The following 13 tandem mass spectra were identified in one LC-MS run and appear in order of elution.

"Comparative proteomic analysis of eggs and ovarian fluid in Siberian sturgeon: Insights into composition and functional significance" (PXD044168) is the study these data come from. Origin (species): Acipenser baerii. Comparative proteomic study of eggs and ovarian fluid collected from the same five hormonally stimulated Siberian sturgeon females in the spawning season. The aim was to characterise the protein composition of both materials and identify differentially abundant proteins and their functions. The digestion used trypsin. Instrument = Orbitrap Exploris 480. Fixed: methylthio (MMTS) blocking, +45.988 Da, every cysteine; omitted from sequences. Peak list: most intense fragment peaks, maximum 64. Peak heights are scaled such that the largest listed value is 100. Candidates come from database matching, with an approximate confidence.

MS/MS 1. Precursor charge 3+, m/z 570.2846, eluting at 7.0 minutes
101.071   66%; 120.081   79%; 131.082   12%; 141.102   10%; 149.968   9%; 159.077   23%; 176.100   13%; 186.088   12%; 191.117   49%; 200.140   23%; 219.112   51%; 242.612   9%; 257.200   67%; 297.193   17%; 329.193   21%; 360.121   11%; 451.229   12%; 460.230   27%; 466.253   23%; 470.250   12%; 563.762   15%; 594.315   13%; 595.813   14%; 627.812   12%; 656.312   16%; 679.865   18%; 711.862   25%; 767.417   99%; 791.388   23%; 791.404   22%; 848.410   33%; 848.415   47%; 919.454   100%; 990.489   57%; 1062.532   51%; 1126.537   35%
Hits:
- TGQPAKPM(+15.99)DPSLAHSR (0.90)
Formula: C71H117N23O24S | Theoretical neutral mass: 1707.8363 Da | Observed mass: 1707.832 Da
Marked peaks: 767.417: y7, 101.071: immonium Q, 1062.532: y10-CH4SO, 1126.537: b11, 711.862: y13^2, 159.077: b2, 679.865: y13-CH4SO^2, 297.193: internal PAK, 656.312: internal PAKPM(+15.99)D, 563.762: b11^2, 470.250: y4, 627.812: y11^2, 131.082: a2, 360.121: internal PM(+15.99)D

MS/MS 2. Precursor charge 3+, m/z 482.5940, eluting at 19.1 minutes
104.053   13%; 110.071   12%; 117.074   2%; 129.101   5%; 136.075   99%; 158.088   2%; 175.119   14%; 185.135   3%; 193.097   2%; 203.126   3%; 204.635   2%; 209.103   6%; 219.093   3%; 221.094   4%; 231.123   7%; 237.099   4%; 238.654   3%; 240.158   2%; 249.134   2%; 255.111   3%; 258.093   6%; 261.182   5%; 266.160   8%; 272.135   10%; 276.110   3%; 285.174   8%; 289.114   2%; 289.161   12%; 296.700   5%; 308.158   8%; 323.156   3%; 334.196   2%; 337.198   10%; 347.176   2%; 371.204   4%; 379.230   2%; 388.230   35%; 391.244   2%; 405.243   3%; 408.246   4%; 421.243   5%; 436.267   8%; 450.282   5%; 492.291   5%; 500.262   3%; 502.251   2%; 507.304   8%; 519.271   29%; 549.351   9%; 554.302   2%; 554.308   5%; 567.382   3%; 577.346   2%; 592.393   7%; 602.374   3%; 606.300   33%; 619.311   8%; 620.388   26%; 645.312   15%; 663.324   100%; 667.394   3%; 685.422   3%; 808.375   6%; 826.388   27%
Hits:
- KHAVLAYGSMVNR (0.99)
Formula: C63H104N20O17S | Theoretical neutral mass: 1444.7609 Da | Observed mass: 1444.760 Da
Marked peaks: 663.324: y6, 136.075: immonium Y, 388.230: y3, 606.300: y5, 519.271: y4, 826.388: y7, 620.388: b6, 645.312: y6-H2O, 175.119: y1, 104.053: immonium M, 110.071: immonium H, 289.161: y2, 337.198: b3, 272.135: y2-NH3, 549.351: b5, 436.267: b4, 266.160: b2, 592.393: a6, 209.103: internal HA, 808.375: y7-H2O, 221.094: internal YG, 371.204: y3-NH3, 602.374: b6-H2O, 193.097: internal YG-CO, 249.134: b2-NH3

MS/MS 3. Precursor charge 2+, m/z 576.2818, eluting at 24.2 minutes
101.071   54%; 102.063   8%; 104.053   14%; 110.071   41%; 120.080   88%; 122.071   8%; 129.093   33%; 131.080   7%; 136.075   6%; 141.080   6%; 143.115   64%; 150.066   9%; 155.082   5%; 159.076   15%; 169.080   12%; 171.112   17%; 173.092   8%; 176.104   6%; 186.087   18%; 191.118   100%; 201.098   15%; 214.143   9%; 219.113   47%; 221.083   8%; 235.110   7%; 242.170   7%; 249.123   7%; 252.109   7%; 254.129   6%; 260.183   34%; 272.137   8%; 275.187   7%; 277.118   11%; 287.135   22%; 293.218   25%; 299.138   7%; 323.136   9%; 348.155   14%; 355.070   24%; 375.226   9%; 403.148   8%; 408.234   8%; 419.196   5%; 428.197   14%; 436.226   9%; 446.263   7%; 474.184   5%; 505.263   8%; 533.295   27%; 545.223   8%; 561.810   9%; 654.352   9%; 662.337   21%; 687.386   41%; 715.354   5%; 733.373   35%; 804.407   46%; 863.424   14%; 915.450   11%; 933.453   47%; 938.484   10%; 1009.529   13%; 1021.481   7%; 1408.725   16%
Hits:
- AFEAAESADIK (0.99)
Formula: C50H78N12O19 | Theoretical neutral mass: 1150.5506 Da | Observed mass: 1150.549 Da
Marked peaks: 191.118: a2, 120.080: immonium F, 219.113: b2, 933.453: y9, 804.407: y8, 733.373: y7, 533.295: y5, 662.337: y6, 348.155: b3, 915.450: y9-H2O, 375.226: y3, 403.148: internal ESAD, 446.263: y4, 715.354: y7-H2O, 419.196: b4

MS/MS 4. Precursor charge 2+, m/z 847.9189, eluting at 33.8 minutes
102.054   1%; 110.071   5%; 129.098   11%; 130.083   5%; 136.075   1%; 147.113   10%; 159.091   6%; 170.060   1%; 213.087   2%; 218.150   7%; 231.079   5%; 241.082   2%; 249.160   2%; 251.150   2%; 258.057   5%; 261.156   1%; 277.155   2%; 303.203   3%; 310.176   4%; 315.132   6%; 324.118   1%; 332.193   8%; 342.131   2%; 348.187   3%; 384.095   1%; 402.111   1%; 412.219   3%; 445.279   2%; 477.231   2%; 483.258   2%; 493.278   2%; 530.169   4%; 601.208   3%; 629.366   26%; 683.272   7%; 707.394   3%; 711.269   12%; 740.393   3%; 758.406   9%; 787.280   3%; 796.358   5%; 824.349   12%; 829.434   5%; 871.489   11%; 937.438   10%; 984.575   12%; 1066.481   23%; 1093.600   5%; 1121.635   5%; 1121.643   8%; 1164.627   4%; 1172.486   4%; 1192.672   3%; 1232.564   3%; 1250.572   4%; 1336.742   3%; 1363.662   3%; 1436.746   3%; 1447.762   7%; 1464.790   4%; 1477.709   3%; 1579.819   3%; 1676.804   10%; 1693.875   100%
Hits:
- DDQGSAHLLEPSLNAK (0.99)
Formula: C71H115N21O27 | Theoretical neutral mass: 1693.8271 Da | Observed mass: 1693.823 Da
Marked peaks: 629.366: y6, 1066.481: b10, 824.349: b8, 711.269: b7, 984.575: y9, 871.489: y8, 147.113: y1, 937.438: b9, 758.406: y7, 332.193: y3, 1447.762: y14-NH3, 218.150: y2, 683.272: a7, 1121.635: y10, 796.358: a8, 110.071: immonium H, 1250.572: b12, 1464.790: y14, 740.393: y7-H2O, 1579.819: y15, 1192.672: y11, 1336.742: y13, 1477.709: b14, 412.219: internal PSLN, 1232.564: b12-H2O, 1363.662: b13, 493.278: internal HLLE, 483.258: internal PSLNA, 251.150: internal HL, 445.279: y4, 102.054: immonium E

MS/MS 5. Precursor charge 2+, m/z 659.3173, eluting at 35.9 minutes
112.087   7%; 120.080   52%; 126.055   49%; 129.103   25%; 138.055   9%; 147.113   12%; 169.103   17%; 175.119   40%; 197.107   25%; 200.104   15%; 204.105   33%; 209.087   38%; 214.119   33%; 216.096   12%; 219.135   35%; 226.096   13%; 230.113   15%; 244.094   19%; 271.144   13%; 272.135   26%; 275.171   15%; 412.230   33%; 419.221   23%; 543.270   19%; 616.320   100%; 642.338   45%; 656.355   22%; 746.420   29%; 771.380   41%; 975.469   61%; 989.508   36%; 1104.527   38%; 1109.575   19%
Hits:
- VNEGFDLMHAGK (0.99)
Formula: C57H88N16O18S | Theoretical neutral mass: 1316.6183 Da | Observed mass: 1316.620 Da
Marked peaks: 975.469: y9, 120.080: immonium F, 771.380: y7, 214.119: b2, 412.230: y4, 129.103: y1-H2O, 656.355: y6, 543.270: y5, 275.171: y3, 147.113: y1

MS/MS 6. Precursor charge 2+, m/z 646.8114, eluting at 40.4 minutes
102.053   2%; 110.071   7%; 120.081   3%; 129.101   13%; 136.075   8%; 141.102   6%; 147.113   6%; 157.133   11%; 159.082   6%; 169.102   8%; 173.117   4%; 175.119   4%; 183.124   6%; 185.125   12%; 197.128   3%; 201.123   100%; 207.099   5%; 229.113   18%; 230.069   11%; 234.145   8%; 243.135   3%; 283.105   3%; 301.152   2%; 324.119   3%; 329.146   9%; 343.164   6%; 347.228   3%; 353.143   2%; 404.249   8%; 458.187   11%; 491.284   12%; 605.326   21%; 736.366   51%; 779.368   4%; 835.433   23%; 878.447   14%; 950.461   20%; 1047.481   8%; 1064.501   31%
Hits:
- DINDVMNSGLSK (0.99)
Formula: C52H89N15O21S | Theoretical neutral mass: 1291.6078 Da | Observed mass: 1291.608 Da
Marked peaks: 201.123: a2, 736.366: y7, 1064.501: y10, 835.433: y8, 605.326: y6, 950.461: y9, 129.101: y1-H2O, 491.284: y5, 458.187: b4, 329.146: internal NDV, 234.145: y2, 1047.481: y10-NH3, 404.249: y4, 343.164: b3, 147.113: y1, 347.228: y3

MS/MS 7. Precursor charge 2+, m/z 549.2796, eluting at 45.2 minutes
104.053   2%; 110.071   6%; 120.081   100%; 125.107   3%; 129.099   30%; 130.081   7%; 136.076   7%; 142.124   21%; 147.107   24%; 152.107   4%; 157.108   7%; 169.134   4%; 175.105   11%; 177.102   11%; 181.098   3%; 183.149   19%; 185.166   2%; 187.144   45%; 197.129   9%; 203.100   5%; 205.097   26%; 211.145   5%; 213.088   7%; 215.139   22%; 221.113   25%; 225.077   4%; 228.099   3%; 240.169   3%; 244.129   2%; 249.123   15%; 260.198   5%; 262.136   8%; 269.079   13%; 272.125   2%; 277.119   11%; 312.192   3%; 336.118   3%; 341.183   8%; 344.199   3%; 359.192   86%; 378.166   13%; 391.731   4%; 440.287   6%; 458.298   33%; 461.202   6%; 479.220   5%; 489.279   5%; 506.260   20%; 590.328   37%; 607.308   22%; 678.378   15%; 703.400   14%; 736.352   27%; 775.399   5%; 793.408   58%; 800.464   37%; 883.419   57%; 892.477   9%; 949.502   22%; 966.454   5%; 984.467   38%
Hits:
- ITFETFPDK (0.99)
Formula: C52H76N10O16 | Theoretical neutral mass: 1096.5441 Da | Observed mass: 1096.545 Da
Marked peaks: 120.081: immonium F, 359.192: y3, 883.419: y7, 187.144: a2, 984.467: y8, 736.352: y6, 215.139: b2, 607.308: y5, 506.260: y4, 249.123: internal TF, 378.166: internal TFE, 277.119: internal FE, 197.129: b2-H2O, 341.183: y3-H2O, 262.136: y2, 213.088: internal PD, 461.202: internal TFPD, 966.454: y8-H2O, 344.199: b3-H2O, 244.129: y2-H2O

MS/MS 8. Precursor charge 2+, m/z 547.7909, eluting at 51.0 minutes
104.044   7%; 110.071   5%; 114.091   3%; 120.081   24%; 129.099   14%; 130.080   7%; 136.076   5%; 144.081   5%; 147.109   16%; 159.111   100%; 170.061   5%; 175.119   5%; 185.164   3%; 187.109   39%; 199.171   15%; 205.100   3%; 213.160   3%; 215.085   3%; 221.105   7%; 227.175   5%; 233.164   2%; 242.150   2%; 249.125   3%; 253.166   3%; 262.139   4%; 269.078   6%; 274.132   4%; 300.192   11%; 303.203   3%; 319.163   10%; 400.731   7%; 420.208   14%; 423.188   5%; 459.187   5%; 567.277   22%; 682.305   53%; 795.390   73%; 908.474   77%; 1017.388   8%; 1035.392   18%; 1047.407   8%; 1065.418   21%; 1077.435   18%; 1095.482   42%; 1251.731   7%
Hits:
- SVILDFTGDK (0.99)
Formula: C49H79N11O17 | Theoretical neutral mass: 1093.5655 Da | Observed mass: 1093.567 Da
Marked peaks: 159.111: a2, 908.474: y8, 795.390: y7, 682.305: y6, 187.109: b2, 120.081: immonium F, 567.277: y5, 420.208: y4, 300.192: b3, 319.163: y3, 227.175: internal IL, 262.139: y2, 213.160: internal VI, 185.164: internal VI-CO, 249.125: internal FT

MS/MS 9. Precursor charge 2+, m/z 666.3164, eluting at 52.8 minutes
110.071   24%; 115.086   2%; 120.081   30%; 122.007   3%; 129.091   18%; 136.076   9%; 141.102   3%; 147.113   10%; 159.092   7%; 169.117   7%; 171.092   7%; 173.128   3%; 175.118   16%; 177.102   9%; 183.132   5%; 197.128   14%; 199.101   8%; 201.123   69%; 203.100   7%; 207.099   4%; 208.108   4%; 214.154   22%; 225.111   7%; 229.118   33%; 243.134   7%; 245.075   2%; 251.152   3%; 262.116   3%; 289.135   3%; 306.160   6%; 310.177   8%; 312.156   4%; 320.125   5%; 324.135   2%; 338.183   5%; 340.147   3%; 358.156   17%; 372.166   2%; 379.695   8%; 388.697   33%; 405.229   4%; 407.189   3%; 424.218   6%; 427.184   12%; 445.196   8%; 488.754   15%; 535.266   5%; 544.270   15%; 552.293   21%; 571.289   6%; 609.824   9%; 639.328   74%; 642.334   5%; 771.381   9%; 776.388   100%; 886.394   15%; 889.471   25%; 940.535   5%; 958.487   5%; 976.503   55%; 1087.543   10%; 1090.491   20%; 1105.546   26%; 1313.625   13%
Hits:
- QIGFDEAFNYK (0.99)
Formula: C62H86N14O19 | Theoretical neutral mass: 1330.6194 Da | Observed mass: 1330.618 Da
Marked peaks: 120.081: immonium F, 214.154: a2, 1090.491: y9, 886.394: y7, 147.113: y1, 136.076: immonium Y, 771.381: y6, 310.177: y2, 571.289: y4, 424.218: y3, 642.334: y5, 407.189: y3-NH3

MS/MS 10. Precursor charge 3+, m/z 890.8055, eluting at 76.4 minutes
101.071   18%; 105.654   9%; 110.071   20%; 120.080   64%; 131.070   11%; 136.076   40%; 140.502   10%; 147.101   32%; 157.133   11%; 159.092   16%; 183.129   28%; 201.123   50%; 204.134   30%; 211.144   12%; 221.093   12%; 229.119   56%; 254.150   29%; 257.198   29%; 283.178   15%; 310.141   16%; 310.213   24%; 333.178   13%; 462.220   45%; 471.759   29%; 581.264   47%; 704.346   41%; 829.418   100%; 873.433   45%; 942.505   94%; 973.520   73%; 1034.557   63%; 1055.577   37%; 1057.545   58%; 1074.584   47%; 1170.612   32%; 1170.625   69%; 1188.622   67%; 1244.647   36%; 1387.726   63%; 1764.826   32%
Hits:
- VEPGKDNVAFIIAQNTGLVEIEEGK (0.90)
Formula: C118H192N30O40 | Theoretical neutral mass: 2669.3912 Da | Observed mass: 2669.395 Da
Marked peaks: 973.520: y9, 1188.622: y11, 120.080: immonium F, 1387.726: y13, 1057.545: b10, 229.119: b2, 201.123: a2, 1074.584: y10, 462.220: y4, 704.346: y6, 1170.612: b11, 204.134: y2, 101.071: immonium Q, 283.178: internal PGK, 333.178: y3

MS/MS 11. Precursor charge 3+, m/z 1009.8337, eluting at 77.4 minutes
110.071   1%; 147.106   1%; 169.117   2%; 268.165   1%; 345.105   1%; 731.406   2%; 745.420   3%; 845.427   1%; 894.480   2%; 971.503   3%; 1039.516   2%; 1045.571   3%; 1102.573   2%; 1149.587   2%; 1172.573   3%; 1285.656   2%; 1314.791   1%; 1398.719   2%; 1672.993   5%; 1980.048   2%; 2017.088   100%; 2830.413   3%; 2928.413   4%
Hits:
- VPAFEGENGFLIHESNAIAHYVGTDALR (0.90)
Formula: C136H203N37O42 | Theoretical neutral mass: 3026.4886 Da | Observed mass: 3026.479 Da
Marked peaks: 2928.413: y27, 1102.573: y10, 731.406: y7, 1149.587: y21^2, 894.480: y8, 1980.048: y18, 268.165: b3, 110.071: immonium H

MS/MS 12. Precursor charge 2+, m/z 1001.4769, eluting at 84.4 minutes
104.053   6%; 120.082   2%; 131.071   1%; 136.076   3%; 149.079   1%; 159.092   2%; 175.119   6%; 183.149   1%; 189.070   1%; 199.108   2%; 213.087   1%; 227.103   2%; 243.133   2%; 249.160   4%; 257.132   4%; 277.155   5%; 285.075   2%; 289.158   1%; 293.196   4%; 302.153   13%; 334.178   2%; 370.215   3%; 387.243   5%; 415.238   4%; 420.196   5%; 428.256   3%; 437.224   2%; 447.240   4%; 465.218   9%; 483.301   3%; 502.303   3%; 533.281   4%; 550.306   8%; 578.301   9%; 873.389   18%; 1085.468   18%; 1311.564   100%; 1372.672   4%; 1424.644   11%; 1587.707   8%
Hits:
- LGMLYIPEPDAYYWDR (0.90)
Formula: C95H132N20O26S | Theoretical neutral mass: 2000.9342 Da | Observed mass: 2000.939 Da
Marked peaks: 1311.564: y10, 873.389: y6, 1085.468: y8, 302.153: b3, 1424.644: y11, 578.301: b5, 465.218: internal GMLY, 1587.707: y12, 550.306: a5, 104.053: immonium M, 175.119: y1, 277.155: internal LY, 387.243: a4, 415.238: b4, 249.160: internal LY-CO, 136.076: immonium Y, 227.103: internal PE, 199.108: internal PE-CO, 159.092: immonium W, 189.070: internal GM, 213.087: internal PD

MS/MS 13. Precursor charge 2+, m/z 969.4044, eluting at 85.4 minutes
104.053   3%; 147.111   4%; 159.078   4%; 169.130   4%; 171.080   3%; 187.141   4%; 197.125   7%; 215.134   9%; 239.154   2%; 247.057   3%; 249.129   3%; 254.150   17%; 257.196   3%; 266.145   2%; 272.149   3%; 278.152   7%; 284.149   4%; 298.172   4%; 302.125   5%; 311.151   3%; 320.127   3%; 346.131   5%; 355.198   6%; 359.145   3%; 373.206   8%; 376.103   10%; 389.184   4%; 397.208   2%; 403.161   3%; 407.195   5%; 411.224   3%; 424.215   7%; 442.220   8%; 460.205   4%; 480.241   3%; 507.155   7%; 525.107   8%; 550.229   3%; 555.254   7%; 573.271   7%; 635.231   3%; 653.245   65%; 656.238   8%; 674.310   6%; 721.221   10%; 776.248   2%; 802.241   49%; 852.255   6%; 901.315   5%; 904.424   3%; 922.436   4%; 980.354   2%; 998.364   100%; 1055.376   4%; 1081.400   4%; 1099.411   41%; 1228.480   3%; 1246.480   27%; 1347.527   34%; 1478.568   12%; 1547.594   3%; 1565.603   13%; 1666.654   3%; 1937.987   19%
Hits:
- GTLTSMTFTPVCPCEMK (0.99)
Formula: C80H132N18O25S6 | Theoretical neutral mass: 1936.7935 Da | Observed mass: 1936.794 Da
Marked peaks: 998.364: y8, 653.245: y5, 802.241: y6, 1099.411: y9, 1347.527: y11, 1246.480: y10, 254.150: b3-H2O, 1565.603: y13, 1478.568: y12, 721.221: internal PVCPCE, 376.103: internal PCE, 373.206: b4, 573.271: b6-H2O, 278.152: y2, 355.198: b4-H2O, 674.310: b7-H2O, 407.195: y3, 901.315: y7, 1081.400: y9-H2O, 389.184: y3-H2O, 159.078: b2, 147.111: y1, 922.436: b9-H2O, 320.127: internal TSM, 104.053: immonium M, 635.231: y5-H2O, 1666.654: y14, 1228.480: y10-H2O, 1547.594: y13-H2O, 247.057: internal CP, 980.354: y8-H2O